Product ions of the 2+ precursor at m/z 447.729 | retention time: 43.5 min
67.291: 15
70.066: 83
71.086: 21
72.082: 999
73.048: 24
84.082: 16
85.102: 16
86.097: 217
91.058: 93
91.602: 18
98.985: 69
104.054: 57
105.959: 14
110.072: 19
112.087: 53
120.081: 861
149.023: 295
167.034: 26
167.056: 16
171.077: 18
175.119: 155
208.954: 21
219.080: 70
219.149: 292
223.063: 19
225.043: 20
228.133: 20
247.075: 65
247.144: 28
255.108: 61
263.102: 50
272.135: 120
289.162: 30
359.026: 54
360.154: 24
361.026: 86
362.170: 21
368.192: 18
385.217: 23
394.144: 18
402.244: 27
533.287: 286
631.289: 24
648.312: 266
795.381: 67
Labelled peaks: [(72.082, "Imm-V"), (86.097, "Imm-L/I"), (104.054, "Imm-M"), (112.087, "Imm-R-NH3"), (120.081, "Imm-F"), (175.119, "y1"), (219.080, "int. DM-CO"), (219.149, "a2"), (228.133, "int. LN"), (247.075, "int. DM"), (247.144, "b2"), (263.102, "int. FD"), (272.135, "y2-NH3"), (289.162, "y2"), (362.170, "b3"), (385.217, "y3-NH3"), (394.144, "int. FDM"), (402.244, "y3"), (533.287, "y4"), (631.289, "y5-NH3"), (648.312, "y5"), (795.381, "y6")]
Proposed peptide: VFDMLNR
Probability correct: 99%
Mods: none | Formula: C39H63N11O11S | Explained intensity: 78% | Backbone bonds with an ion: 6 of 6 | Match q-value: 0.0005 | Precursor neutral mass: 893.443 Da

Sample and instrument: Biological source: Homo sapiens. Sample details: material: skin, hip; extract: cellular fraction (NaCl/CHAPS). The peptides come from proteins digested with trypsin. Source instrument: LTQ Orbitrap Velos.